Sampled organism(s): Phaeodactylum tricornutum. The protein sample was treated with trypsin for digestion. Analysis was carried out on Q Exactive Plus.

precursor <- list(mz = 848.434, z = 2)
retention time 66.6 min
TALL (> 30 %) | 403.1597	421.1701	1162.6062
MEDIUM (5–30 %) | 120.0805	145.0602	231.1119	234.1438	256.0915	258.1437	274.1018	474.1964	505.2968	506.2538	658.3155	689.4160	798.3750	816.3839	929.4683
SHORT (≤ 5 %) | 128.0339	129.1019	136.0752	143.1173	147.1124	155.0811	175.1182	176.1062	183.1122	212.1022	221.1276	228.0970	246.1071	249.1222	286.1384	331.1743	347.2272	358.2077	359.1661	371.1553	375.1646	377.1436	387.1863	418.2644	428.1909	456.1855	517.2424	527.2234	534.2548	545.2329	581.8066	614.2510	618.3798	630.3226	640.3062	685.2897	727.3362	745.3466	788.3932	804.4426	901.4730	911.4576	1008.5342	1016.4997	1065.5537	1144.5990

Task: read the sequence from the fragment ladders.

The precursor at m/z 848.434, charge 2+, has a neutral mass of 1694.853 Da.

From a start of water plus a proton (19.018), the y ions read from the C-terminal end:
y1 147.1124: +128.0946 = K
y2 234.1438: +87.0314 = S
y3 347.2272: +113.0834 = L/I
y4 418.2644: +71.0372 = A
y5 505.2968: +87.0324 = S
y6 618.3798: +113.0830 = L/I
y7 689.4160: +71.0362 = A
y8 804.4426: +115.0266 = D
y10 1008.5342: +204.0916 = a gap that may be F + G (this step gives no order)
y11 1065.5537: +57.0195 = G
y12 1162.6062: +97.0525 = P
Step from the last y ion to MH+: 533.25 = a gap of unknown composition

b ions in order from the N-terminus, measured from a proton (1.007):
b2 249.1222: +248.1149 = a gap that may be F + T (this step gives no order)
b3 421.1701: +172.0479 = D(+57.02)
b4 534.2548: +113.0847 = L/I
b? 745.3466: +211.0918 = a gap that may be N + P (this step gives no order)

The complement of y 1008.5342 lies 57.01 from b 745.3466: G
The complement of y 804.4426 lies 147.08 from b 745.3466: F

Putting the steps together: <gap 248.1149>D[Carbamidomethyl]LPGGFDALSALSK. This is not a full sequence. L stands for leucine or isoleucine, which have the same mass.

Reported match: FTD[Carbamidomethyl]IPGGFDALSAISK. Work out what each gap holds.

FT accounts for the 248.1149 gap (calc. 248.116).
Its calculated mass is 1694.852 Da, and the precursor gives 1694.853.

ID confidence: 0.90
Matched peaks: {"immonium F": 120.0805, "y1-H2O+": 129.1019, "y1+": 147.1124, "internal-PG": 155.0811, "internal-PGG": 212.1022, "a2+": 221.1276, "b2-H2O+": 231.1119, "y2+": 234.1438, "internal-TD[Carbamidomethyl]-CO": 246.1071, "b2+": 249.1222, "internal-TD[Carbamidomethyl]-H2O": 256.0915, "internal-D[Carbamidomethyl]I-CO": 258.1437, "internal-TD[Carbamidomethyl]": 274.1018, "internal-D[Carbamidomethyl]I": 286.1384, "y3+": 347.2272, "internal-GGFD": 377.1436, "internal-TD[Carbamidomethyl]I": 387.1863, "b3-H2O+": 403.1597, "y4+": 418.2644, "b3+": 421.1701, "internal-PGGFD": 474.1964, "y5+": 505.2968, "b4+": 534.2548, "internal-PGGFDA": 545.2329, "y12++": 581.8066, "y6+": 618.3798, "y7+": 689.4160, "b7-H2O+": 727.3362, "b7+": 745.3466, "y8+": 804.4426, "y10+": 1008.5342, "y11+": 1065.5537, "y12-H2O+": 1144.5990, "y12+": 1162.6062}